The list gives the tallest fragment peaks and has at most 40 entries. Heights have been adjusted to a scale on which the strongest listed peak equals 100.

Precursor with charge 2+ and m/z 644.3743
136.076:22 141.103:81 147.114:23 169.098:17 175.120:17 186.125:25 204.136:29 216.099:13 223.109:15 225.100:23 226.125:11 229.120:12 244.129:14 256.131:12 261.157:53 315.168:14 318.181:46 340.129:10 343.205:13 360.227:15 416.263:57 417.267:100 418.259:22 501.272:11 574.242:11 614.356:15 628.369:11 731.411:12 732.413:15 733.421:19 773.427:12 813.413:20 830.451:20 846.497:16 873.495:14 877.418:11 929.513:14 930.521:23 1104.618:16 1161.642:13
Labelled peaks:
y2: 261.157
y1: 147.114
y3: 360.227
b5: 614.356
y2-NH3: 244.129
b2-NH3: 256.131
b4: 501.272
Rank 1: K[Carbamidomethyl]SEVITNVVNK (high, 85%) or something unlisted (very low, 15%)
Formula: C55H98N16O19 | Calculated mass: 1286.7194 Da | Bond coverage: 5 of 10 | Residues the ladder does not order: K1-V4, T6-V8

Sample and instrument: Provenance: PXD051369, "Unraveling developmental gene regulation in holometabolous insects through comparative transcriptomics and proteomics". Material from Bombyx mori was analysed. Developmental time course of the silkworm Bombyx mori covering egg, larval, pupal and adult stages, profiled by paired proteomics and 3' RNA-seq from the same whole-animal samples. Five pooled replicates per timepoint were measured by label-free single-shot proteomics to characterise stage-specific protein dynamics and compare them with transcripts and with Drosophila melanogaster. Sample details: material: whole animal; time: egg, freshly laid (white); stage: egg. Proteins were cut into peptides with trypsin. Mass spectrometer Orbitrap Exploris 480, fragmentation HCD.